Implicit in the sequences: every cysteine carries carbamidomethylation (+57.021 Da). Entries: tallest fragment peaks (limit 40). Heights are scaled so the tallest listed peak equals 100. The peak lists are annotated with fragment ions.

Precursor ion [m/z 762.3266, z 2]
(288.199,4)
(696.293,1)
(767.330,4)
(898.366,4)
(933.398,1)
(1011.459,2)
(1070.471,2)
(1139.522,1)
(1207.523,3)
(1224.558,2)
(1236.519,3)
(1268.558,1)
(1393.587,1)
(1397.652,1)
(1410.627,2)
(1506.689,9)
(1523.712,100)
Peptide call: SASDYCYTSLNSR [possible]
Observed mass: 1522.639 Da

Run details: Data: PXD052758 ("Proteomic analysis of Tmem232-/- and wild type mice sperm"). Sample origin: Mus musculus. Sample details: material: sperm from caudal epididymis; time: 8 weeks old; multiplexed genotypes: Tmem232 knockout and wild type. The sample was digested using trypsin. Acquisition instrument: timsTOF Pro. Fragment peaks have been charge-reduced to 1+ wherever their charge could be determined.